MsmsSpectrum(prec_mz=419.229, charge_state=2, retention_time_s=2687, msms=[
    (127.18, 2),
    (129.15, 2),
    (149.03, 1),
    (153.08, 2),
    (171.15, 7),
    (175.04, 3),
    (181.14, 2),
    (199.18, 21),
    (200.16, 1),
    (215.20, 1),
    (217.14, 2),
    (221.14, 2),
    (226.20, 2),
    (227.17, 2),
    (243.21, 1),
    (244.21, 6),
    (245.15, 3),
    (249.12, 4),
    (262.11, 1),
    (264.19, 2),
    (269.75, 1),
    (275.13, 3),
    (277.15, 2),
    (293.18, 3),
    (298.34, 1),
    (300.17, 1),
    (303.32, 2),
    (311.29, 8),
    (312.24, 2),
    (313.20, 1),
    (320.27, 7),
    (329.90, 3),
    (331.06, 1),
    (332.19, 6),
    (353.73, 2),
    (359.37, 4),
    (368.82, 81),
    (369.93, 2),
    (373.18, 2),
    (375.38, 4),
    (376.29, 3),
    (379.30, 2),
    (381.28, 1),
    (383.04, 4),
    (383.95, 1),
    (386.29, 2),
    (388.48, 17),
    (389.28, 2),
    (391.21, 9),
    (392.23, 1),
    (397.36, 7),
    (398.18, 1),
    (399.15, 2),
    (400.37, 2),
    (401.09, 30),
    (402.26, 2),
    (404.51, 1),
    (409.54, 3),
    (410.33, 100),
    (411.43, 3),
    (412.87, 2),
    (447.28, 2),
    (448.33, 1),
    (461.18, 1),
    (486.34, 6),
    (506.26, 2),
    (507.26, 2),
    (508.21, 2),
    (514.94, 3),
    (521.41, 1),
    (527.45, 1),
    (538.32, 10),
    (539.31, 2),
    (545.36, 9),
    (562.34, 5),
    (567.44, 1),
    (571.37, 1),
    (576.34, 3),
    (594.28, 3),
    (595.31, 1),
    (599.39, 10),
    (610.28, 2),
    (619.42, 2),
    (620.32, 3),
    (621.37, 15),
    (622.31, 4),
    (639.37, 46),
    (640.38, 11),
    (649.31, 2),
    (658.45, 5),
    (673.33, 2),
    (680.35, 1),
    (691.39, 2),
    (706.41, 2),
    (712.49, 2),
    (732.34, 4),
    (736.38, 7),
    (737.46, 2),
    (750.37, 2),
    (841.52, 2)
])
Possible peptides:
1. TPTFFPK, high, 99%
PTMs: none; Chemical formula: C42H60N8O10; Cleavages seen: 6 of 6; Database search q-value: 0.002; Protein: Lysosomal alpha-glucosidase (GAA, P10253); Protein positions: 156-162; Organism: Homo sapiens; Termini: one end was not made by the enzyme; Residues whose order the peaks leave open: none
Explained peaks: 244.21 (y2+), 391.21 (y3+), 538.32 (y4+), 639.37 (y5+), 320.27 (y5++), 736.38 (y6+), 368.82 (y6++), 199.18 (b2+), 594.28 (b5+), 691.39 (b6+), 621.37 (y5-H2O+), 311.29 (y5-H2O++), 576.34 (b5-H2O+), 171.15 (a2+), 410.33 (parent-H2O++), 392.23 (y3+ isotope), 539.31 (y4+ isotope), 595.31 (b5+ isotope), 640.38 (y5+ isotope), 737.46 (y6+ isotope)

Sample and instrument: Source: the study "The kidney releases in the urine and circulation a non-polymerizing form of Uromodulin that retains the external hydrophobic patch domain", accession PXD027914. The sample is from Homo sapiens. Sample conditions: method: Orbitrap Fusion Lumos, trypsin digest, CID. Enzyme: trypsin. Fragmentation | CID. The fragment scans are low resolution (about ±0.5 m/z).